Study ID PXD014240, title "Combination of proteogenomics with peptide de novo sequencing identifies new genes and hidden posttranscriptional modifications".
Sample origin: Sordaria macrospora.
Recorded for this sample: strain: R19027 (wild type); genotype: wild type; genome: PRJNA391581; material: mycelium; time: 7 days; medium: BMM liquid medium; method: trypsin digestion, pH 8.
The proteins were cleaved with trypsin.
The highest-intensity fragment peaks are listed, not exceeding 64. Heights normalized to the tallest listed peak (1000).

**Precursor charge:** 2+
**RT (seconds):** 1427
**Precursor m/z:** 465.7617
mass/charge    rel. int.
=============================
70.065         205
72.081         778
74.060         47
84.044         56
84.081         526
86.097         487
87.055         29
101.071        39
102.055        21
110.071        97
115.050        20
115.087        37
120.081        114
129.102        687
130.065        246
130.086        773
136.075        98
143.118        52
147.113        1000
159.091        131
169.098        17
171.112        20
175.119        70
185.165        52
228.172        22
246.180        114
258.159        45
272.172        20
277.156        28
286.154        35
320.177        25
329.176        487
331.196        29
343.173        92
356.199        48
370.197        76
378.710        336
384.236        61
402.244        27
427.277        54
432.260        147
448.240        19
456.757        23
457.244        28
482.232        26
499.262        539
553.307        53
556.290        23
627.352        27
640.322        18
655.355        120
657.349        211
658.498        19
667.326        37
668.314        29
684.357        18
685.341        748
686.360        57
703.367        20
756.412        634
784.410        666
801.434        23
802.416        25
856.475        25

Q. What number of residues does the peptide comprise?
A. Number of residues: 8.

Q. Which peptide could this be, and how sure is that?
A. {"GGLRDWVK": "98%"}

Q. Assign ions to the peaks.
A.
- 72.081: immonium V
- 84.081: immonium K-NH3
- 86.097: immonium L/I
- 87.055: a(2)
- 115.050: b(2)
- 129.102: y(1)-H2O
- 130.086: y(1)-NH3
- 143.118: GL-CO internal
- 147.113: y(1)
- 159.091: immonium W
- 171.112: GL internal
- 228.172: y(2)-H2O
- 246.180: y(2)
- 258.159: WV-CO internal
- 286.154: WV internal
- 343.173: b(6)²⁺
- 384.236: b(4)
- 432.260: y(3)
- 456.757: precursor-H2O²⁺
- 457.244: precursor-NH3²⁺
- 482.232: b(5)-NH3
- 499.262: b(5)
- 657.349: a(6)
- 667.326: b(6)-H2O
- 668.314: b(6)-NH3
- 685.341: b(6)
- 686.360: y(5)-NH3
- 756.412: a(7)
- 784.410: b(7)
- 856.475: y(7)-NH3

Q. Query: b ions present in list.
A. b2, b4, b5, b6 and b7.

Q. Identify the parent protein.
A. Glycosyltransferase family 28 N-terminal domain-containing protein (SMACR_05173, A0A8S8ZVY4), residues 972 to 979.